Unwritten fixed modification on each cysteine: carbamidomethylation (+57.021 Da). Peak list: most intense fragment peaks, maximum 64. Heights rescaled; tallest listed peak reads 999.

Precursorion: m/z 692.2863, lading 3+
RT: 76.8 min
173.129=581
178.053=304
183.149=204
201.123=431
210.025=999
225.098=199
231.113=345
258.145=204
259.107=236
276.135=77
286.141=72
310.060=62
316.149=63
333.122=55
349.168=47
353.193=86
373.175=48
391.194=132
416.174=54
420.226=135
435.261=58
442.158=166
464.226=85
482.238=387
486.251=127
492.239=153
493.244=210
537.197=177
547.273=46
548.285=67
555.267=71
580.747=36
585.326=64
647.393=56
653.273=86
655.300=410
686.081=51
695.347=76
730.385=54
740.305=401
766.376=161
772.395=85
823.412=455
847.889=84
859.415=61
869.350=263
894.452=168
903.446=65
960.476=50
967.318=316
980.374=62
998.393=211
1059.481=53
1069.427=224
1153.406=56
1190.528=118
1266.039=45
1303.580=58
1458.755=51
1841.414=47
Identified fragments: [(493.244, "y4"), (653.273, "y5 +C"), (740.305, "y6 +S"), (869.350, "y7 +E"), (998.393, "y8 +E"), (1069.427, "y9 +A"), (201.123, "b2 +LS"), (486.251, "b5 +LGD"), (585.326, "b6 +V"), (258.145, "y2-17"), (980.374, "y8-18"), (173.129, "a2"), (286.141, "internal LGD"), (333.122, "internal TCA")]
Top hit: LSLGDVCTCAEESCSMQK 0.90
PTMs: only the fixed ones
Theoretical neutral mass: 2073.8475 Da
Backbone bonds with an ion: 9 of 17
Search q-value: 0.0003
Source protein: Complement C3 (LOC106605128, A0ABM3ETF7)
Location: 1504-1521
Protein's organism: Salmo salar
Residues whose order the peaks leave open: L1-S2, L3-D5, C7-C9, S15-K18

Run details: The sample derives from Salmo salar. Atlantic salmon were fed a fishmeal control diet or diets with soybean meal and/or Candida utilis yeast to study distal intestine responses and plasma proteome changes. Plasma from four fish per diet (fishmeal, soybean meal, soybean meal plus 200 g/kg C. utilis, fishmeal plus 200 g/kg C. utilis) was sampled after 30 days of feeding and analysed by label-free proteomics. Conditions of this sample: material: blood plasma. The protease here was trypsin. Acquisition instrument: Q Exactive.